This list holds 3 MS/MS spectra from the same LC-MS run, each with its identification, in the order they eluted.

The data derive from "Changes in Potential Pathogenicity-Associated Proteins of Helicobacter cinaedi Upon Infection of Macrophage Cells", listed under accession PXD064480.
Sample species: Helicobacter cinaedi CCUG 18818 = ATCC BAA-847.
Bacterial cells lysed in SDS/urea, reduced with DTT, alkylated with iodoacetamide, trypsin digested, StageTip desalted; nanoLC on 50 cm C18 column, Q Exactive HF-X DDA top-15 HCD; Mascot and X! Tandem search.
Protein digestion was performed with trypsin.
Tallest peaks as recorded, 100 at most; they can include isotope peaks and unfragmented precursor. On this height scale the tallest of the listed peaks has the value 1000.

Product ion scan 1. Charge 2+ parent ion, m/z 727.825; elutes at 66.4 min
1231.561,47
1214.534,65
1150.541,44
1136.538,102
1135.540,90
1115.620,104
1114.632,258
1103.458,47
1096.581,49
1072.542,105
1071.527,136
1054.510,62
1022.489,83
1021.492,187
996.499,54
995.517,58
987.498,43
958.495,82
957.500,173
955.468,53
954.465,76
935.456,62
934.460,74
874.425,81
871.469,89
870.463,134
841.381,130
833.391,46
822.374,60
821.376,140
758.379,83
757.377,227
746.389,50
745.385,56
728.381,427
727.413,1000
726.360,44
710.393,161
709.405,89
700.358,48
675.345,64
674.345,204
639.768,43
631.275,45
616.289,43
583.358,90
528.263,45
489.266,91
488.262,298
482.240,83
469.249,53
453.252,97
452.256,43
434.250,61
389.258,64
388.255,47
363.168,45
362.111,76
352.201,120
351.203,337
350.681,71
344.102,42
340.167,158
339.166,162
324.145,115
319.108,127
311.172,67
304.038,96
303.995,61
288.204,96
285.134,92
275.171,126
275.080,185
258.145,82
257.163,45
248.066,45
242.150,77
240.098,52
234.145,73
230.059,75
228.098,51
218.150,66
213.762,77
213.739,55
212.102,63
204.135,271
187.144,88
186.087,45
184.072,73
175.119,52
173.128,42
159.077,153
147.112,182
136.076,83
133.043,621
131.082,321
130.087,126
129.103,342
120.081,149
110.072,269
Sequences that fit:
* SAC[+57.0215]NSIM[+15.9949]WHFGK at M+1 (0.99)
Peak identities:
y1 147.112
y2 204.135
y3 351.203
y4 488.262
y5 674.345
y6 821.376
y7 934.460
y8 1021.492
y9 1135.540
b2 159.077
b3 319.108
y1-H2O 129.103
y1-NH3 130.087
y6-CH4SO 757.377
y7-CH4SO 870.463
y8-CH4SO 957.500
y10-CH4SO 1231.561
y10-NH3++ 639.768
a2 131.082
internal-C[+57.0215]NS-H2O 344.102
internal-C[+57.0215]NS 362.111
immonium H 110.072
immonium F 120.081
immonium C(cam) 133.043
y4 iso1 489.266
y5 iso1 675.345
y6-CH4SO iso1 758.379
y6 iso1 822.374
y7-CH4SO iso1 871.469
y7 iso1 935.456
y8 iso1 1022.489
y9 iso1 1136.538

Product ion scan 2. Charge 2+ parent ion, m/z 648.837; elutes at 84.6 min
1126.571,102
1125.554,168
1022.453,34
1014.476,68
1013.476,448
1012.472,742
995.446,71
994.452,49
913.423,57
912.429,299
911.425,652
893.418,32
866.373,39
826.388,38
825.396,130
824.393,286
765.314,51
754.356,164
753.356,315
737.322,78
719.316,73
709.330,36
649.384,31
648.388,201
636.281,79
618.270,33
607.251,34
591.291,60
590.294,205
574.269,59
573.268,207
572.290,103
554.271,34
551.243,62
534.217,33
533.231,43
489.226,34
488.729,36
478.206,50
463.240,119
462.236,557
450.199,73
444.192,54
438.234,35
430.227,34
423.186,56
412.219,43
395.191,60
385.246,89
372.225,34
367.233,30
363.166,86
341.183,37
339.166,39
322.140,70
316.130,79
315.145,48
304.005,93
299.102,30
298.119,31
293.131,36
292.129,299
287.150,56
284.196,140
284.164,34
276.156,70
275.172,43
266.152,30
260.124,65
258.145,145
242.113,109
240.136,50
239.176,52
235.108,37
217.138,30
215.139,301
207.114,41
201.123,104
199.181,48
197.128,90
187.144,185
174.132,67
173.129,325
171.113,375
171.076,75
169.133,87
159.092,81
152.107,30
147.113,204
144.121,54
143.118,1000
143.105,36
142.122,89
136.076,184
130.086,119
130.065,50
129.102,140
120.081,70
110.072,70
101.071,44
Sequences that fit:
* GIITSAYQWEK at M+1 (0.99)
Peak identities:
y1 147.113
y2 276.156
y3 462.236
y4 590.294
y5 753.356
y6 824.393
y7 911.425
y8 1012.472
y9 1125.554
b2 171.113
b3 284.196
b4 385.246
y1-H2O 129.102
y1-NH3 130.086
y2-H2O 258.145
y4-NH3 573.268
y7-H2O 893.418
y8-NH3 995.446
y9-H2O++ 554.271
b4-H2O 367.233
a2 143.118
internal-IT-CO 187.144
internal-IT-H2O 197.128
internal-AY-CO 207.114
internal-IT 215.139
internal-AY 235.108
internal-TSA-H2O 242.113
internal-TSA 260.124
internal-QW-CO 287.150
internal-YQ 292.129
internal-WE-H2O 298.119
internal-QW 315.145
internal-WE 316.130
internal-SAY 322.140
internal-AYQ 363.166
internal-TSAY 423.186
internal-SAYQ 450.199
internal-YQW 478.206
internal-YQWE 607.251
immonium Q 101.071
immonium Y 136.076
immonium W 159.092
a2 iso1 144.121
internal-YQ iso1 293.131
y3 iso1 463.240
y4-NH3 iso1 574.269
y5 iso1 754.356
y6 iso1 825.396
y7 iso1 912.429
y8 iso1 1013.476
y8 iso2 1014.476

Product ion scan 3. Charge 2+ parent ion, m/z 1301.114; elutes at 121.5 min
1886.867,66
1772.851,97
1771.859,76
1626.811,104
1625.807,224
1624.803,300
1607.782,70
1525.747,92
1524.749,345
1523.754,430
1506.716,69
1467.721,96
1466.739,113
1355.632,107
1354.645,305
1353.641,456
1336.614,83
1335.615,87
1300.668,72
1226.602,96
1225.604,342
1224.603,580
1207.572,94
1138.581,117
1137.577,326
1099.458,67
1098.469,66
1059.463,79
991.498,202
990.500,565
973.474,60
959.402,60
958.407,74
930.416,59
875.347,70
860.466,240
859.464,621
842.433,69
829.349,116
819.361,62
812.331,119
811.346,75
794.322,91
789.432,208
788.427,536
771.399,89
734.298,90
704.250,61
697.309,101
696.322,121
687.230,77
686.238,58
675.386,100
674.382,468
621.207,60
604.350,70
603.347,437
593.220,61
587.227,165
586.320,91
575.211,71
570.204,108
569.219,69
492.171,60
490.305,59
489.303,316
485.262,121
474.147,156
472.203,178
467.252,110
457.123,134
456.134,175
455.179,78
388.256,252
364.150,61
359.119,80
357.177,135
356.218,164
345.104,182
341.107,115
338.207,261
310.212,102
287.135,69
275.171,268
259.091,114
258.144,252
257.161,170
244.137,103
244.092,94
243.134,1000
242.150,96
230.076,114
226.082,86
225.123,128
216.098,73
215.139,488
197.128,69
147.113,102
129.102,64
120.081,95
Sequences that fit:
* ELLENDDFTGLESFMANANTLQK at M+1 (0.99)
Peak identities:
y1 147.113
y2 275.171
y3 388.256
y4 489.303
y5 603.347
y6 674.382
y7 788.427
y8 859.464
y9 990.500
y10 1137.577
y11 1224.603
y12 1353.641
y13 1466.739
y14 1523.754
y15 1624.803
y16 1771.859
b2 243.134
b3 356.218
b4 485.262
b7 829.349
y1-H2O 129.102
y2-H2O 257.161
y2-NH3 258.144
y5-NH3 586.320
y7-NH3 771.399
y8-NH3 842.433
y9-NH3 973.474
y11-NH3 1207.572
y14-NH3 1506.716
y15-NH3 1607.782
b2-H2O 225.123
b3-H2O 338.207
b4-H2O 467.252
b6-H2O 696.322
b6-NH3 697.309
b7-H2O 811.346
b7-NH3 812.331
b8-H2O 958.407
b9-H2O 1059.463
a2 215.139
internal-NT 216.098
internal-EN-H2O 226.082
internal-ND 230.076
internal-LQ 242.150
internal-EN 244.092
internal-ANT 287.135
internal-END-H2O 341.107
internal-NDD 345.104
internal-LEN 357.177
internal-END 359.119
internal-DFT 364.150
internal-LEND 472.203
internal-ENDD 474.147
internal-NDDF 492.171
immonium F 120.081
b2 iso1 244.137
y4 iso1 490.305
y5 iso1 604.350
y6 iso1 675.386
y7 iso1 789.432
y8 iso1 860.466
b8-H2O iso1 959.402
y9 iso1 991.498
y10 iso1 1138.581
y11 iso1 1225.604
y11 iso2 1226.602
y12 iso1 1354.645
y14 iso1 1524.749
y14 iso2 1525.747
y15 iso1 1625.807
y15 iso2 1626.811
y16 iso1 1772.851